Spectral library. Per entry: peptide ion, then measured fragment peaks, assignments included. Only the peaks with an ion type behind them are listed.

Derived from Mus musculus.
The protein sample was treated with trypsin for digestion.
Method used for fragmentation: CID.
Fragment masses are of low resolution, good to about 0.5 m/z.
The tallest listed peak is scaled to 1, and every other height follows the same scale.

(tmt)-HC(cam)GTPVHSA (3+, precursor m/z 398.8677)
-----
343.3 | 0.12 "b4++",
393.0 | 1.00 "precursor-H2O+++",
414.8 | 0.05 "y8++",
510.1 | 0.21 "y5+ or b7++"
-----
Chance of being right: 98%

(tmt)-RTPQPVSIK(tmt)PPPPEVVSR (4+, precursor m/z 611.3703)
-----
460.2 | 0.11 "y4+",
489.4 | 1.00 "y9++",
589.3 | 0.08 "y5+",
661.8 | 0.59 "b14+++",
694.3 | 0.13 "b4-H2O+",
695.1 | 0.29 "b15+++",
727.8 | 0.14 "b16+++",
733.9 | 0.18 "b9++",
757.0 | 0.16 "b17+++",
865.9 | 0.20 "y14++",
977.5 | 0.27 "y9+ or b7-H2O+",
992.2 | 0.08 "b14++"
-----
Chance of being right: 99%

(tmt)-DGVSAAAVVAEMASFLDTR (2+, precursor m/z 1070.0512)
-----
730.1 | 0.28 "b6+",
801.2 | 0.47 "b7+",
900.3 | 0.60 "b8+",
940.1 | 0.29 "y8+",
941.2 | 0.16 "y8+ isotope",
999.2 | 0.35 "b9+",
1051.2 | 0.11 "y9-H2O+",
1052.3 | 0.36 "b10-H2O+",
1060.8 | 0.63 "precursor-H2O++",
1140.1 | 0.49 "y10+",
1199.4 | 0.18 "b11+",
1239.3 | 0.37 "y11+",
1240.3 | 0.12 "y11+ isotope",
1302.4 | 0.17 "a12+",
1330.2 | 0.13 "b12+",
1338.4 | 0.21 "y12+",
1339.3 | 0.14 "y12+ isotope",
1401.4 | 0.10 "b13+",
1409.5 | 0.12 "y13+",
1410.4 | 0.10 "y13+ isotope",
1480.4 | 0.12 "y14+",
1638.5 | 0.18 "y16+",
1794.4 | 0.21 "y18+",
1863.6 | 1.00 "b17+",
1864.5 | 0.14 "b17+ isotope"
-----
Chance of being right: 99%

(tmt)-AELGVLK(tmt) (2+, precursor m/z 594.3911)
-----
273.3 | 0.10 "a1+",
301.3 | 0.33 "b1+",
376.4 | 0.89 "y1+",
402.3 | 0.10 "a2+",
430.3 | 0.93 "b2+",
431.4 | 0.10 "b2+ isotope",
489.4 | 0.68 "y2+",
543.3 | 0.66 "b3+",
582.4 | 0.26 "b4-H2O+",
585.5 | 0.81 "precursor-H2O++",
588.3 | 0.51 "y3+",
600.4 | 0.31 "b4+",
645.4 | 1.00 "y4+",
646.4 | 0.13 "y4+ isotope",
699.4 | 0.72 "b5+",
758.5 | 0.80 "y5+",
759.6 | 0.09 "y5+ isotope",
812.4 | 0.54 "b6+",
869.6 | 0.12 "y6-H2O+",
887.5 | 0.62 "y6+"
-----
Chance of being right: 99%

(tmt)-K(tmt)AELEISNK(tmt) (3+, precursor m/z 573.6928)
-----
294.3 | 0.04 "b1++",
376.4 | 0.15 "y1+",
394.3 | 0.33 "b3++",
450.9 | 0.18 "b4++",
472.3 | 0.03 "y2-H2O+",
490.2 | 0.15 "y2+",
515.4 | 1.00 "b5++",
567.9 | 0.68 "precursor-H2O+++",
577.4 | 0.23 "y3+",
615.5 | 0.26 "b7++",
672.4 | 0.11 "b8++ or y4-H2O+",
690.4 | 0.21 "y4+",
691.4 | 0.03 "y4+ isotope",
819.4 | 0.10 "y5+",
932.5 | 0.10 "y6+",
1029.6 | 0.05 "b5+"
-----
Chance of being right: 99%